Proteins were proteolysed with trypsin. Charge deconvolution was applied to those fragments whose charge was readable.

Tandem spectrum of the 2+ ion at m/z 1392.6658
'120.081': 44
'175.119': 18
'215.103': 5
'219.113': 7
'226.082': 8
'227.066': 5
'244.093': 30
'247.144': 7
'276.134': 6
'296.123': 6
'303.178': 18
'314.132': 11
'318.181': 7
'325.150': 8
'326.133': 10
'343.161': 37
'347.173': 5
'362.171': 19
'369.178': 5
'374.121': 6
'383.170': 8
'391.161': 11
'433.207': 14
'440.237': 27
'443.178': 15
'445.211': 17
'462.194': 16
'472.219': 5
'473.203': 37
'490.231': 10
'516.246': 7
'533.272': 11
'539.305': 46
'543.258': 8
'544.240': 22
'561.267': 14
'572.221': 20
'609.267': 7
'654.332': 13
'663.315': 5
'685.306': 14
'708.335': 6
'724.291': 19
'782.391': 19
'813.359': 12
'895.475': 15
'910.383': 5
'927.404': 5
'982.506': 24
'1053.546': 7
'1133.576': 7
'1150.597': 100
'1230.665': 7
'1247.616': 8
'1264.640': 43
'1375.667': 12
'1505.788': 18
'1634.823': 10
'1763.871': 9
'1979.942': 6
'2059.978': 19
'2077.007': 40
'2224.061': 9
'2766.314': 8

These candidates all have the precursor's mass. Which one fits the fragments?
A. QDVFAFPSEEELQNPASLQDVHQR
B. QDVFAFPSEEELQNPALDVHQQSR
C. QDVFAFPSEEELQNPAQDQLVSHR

A. Ion types: b and y; matched: 22 for A, 16 for B and 16 for C.

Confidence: 0.99
Fragment matches: y(1) 175.119, y(2) 303.178, y(3) 440.237, y(4) 539.305, y(5) 654.332, y(6) 782.391, y(7) 895.475, y(8) 982.506, y(9) 1053.546, y(10) 1150.597, y(11) 1264.640, y(13) 1505.788, y(14) 1634.823, y(15) 1763.871, y(17) 1979.942, y(18) 2077.007, y(19) 2224.061, b(2) 244.093, b(3) 343.161, b(4) 490.231, b(5) 561.267, b(6) 708.335, y(10)-NH3 1133.576, y(11)-NH3 1247.616, y(12)-NH3 1375.667, y(18)-NH3 2059.978, b(2)-H2O 226.082, b(2)-NH3 227.066, b(3)-H2O 325.150, b(3)-NH3 326.133, b(4)-H2O 472.219, b(4)-NH3 473.203, b(5)-H2O 543.258, b(5)-NH3 544.240, a(5) 533.272, int DV 215.103, int FA 219.113, int VF 247.144, int VFA 318.181, int DVF 362.171, int DVFA 433.207, int PSEE 443.178, int PSEEE 572.221, int PSEEEL 685.306, imm F 120.081